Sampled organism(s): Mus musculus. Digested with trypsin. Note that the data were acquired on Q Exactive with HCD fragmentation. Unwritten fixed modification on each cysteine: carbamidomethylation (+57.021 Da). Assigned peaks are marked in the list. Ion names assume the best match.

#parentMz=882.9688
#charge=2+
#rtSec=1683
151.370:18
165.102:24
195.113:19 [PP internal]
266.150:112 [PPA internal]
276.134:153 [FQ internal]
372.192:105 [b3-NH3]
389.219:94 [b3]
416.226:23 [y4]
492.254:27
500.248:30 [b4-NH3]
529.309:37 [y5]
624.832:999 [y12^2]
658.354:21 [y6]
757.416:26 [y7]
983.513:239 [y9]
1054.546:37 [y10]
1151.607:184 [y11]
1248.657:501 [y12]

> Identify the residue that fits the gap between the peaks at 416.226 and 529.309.
Gap of 113.083 observed, consistent with residue mass 113.084 for leucine or isoleucine (L/I).

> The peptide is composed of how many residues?
16 amino acid residues.

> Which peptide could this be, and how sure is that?
1. QLFQPPAPEVELGPSR - near certain, 98%

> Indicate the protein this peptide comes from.
ADAMTS-like protein 2 (Adamtsl2, Q7TSK7), residues 391 to 406.

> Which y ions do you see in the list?
y4, y5, y6, y7, y9, y10, y11 and y12.